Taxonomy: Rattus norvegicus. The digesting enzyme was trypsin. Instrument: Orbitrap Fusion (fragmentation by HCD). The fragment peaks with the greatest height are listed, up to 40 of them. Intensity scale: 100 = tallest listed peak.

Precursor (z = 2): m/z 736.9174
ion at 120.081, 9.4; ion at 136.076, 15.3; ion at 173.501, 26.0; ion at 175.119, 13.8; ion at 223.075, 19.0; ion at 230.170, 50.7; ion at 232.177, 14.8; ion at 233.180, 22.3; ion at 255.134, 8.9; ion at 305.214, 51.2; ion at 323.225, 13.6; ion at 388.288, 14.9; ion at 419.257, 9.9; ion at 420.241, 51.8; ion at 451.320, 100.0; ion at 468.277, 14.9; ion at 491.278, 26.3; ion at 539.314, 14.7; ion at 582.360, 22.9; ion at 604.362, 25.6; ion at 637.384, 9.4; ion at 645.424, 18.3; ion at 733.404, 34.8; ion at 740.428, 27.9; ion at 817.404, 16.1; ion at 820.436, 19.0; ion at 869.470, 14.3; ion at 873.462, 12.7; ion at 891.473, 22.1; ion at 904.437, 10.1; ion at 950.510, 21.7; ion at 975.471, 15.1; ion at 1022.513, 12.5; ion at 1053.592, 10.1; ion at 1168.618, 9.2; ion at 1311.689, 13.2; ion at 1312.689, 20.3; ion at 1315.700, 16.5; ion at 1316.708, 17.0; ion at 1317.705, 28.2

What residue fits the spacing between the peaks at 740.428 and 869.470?
Gap: 129.042 | Match: glutamate (E) | Residue mass: 129.043

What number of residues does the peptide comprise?
8 residues long.

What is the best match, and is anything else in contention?
[TMTpro]-DALESAMK[TMTpro], very high

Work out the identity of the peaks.
m/z 451.320: y1
m/z 582.360: y2
m/z 740.428: y4
m/z 869.470: y5
m/z 1053.592: y7
m/z 420.241: b1
m/z 491.278: b2
m/z 604.362: b3
m/z 733.404: b4
m/z 820.436: b5
m/z 891.473: b6
m/z 1022.513: b7
m/z 873.462: b6-H2O
m/z 305.214: whole tag

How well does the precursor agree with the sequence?
The m/z calculates to 736.9174, so the error is +0.1 ppm.

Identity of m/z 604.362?
At m/z 604.362 the ion is b3, which denotes the first 3 residues (DAL), charge 1+.

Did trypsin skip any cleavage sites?
It has none.